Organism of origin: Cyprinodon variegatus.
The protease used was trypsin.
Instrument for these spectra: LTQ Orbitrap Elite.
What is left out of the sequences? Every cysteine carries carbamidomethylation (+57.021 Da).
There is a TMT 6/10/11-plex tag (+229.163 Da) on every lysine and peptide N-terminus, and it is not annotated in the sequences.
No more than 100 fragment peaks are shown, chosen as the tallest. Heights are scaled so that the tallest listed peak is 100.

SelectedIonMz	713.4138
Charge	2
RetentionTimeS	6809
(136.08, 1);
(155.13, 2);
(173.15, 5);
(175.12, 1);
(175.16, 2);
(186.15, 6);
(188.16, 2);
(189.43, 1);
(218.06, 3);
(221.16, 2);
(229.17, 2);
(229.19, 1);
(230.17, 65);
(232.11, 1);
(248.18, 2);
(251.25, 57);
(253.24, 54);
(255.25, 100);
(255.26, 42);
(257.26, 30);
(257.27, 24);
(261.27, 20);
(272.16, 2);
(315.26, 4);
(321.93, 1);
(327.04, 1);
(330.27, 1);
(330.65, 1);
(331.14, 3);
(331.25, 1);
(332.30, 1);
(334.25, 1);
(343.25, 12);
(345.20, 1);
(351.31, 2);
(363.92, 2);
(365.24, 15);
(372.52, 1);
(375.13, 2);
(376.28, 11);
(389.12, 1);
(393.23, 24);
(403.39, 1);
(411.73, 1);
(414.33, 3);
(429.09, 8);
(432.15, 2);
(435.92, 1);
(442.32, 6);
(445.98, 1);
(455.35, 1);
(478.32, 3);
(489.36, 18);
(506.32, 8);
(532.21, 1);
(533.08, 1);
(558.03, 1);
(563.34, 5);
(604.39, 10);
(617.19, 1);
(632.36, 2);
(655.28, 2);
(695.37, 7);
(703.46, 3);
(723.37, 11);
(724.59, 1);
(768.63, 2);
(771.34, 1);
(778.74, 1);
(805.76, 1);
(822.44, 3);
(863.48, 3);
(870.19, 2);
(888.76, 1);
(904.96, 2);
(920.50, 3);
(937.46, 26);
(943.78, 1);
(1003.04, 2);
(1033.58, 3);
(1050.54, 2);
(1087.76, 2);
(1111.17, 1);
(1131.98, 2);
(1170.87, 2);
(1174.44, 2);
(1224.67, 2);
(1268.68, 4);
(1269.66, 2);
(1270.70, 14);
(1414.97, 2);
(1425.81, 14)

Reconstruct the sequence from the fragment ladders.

Precursor: m/z 713.4138; charge: 2+; neutral mass: 1424.813 Da.

y ions: C-terminus first, starting mass water plus a proton (19.018):
y1 376.28: +357.26 = K(+229.16)
y2 489.36: +113.08 = L/I
y3 604.39: +115.03 = D
y4 703.46: +99.07 = V
y5 863.48: +160.02 = C(+57.02)
y6 920.50: +57.02 = G
y7 1033.58: +113.08 = L/I
Beyond the last y ion, up to the whole peptide (MH+): 392.24 = Y with the terminal +229.16

Beginning at a proton (1.007), read the b ions from the N-terminus:
b1 393.23: +392.22 = Y with the terminal +229.16
b2 506.32: +113.09 = L/I
b3 563.34: +57.02 = G
b4 723.37: +160.03 = C(+57.02)
b5 822.44: +99.07 = V
b6 937.46: +115.02 = D
b7 1050.54: +113.08 = L/I
Interval from the last b ion to the full peptide (MH+ less H2O): 357.27 = K(+229.16)

YLGCVDIK matches; calculated mass 1424.810 Da. Note that the steps do not separate L from I.

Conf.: firm, 99%
Interpreted peaks:
* 136.08 = imm. Y
* 230.17 = intact tag
* 331.14 = int LGC
* 365.24 = a1
* 375.13 = int CVD
* 376.28 = y1
* 393.23 = b1
* 432.15 = int GCVD
* 478.32 = a2
* 489.36 = y2
* 506.32 = b2
* 563.34 = b3
* 604.39 = y3
* 695.37 = a4
* 703.46 = y4
* 723.37 = b4
* 822.44 = b5
* 863.48 = y5
* 920.50 = y6
* 937.46 = b6
* 1033.58 = y7
* 1050.54 = b7
* 1425.81 = parent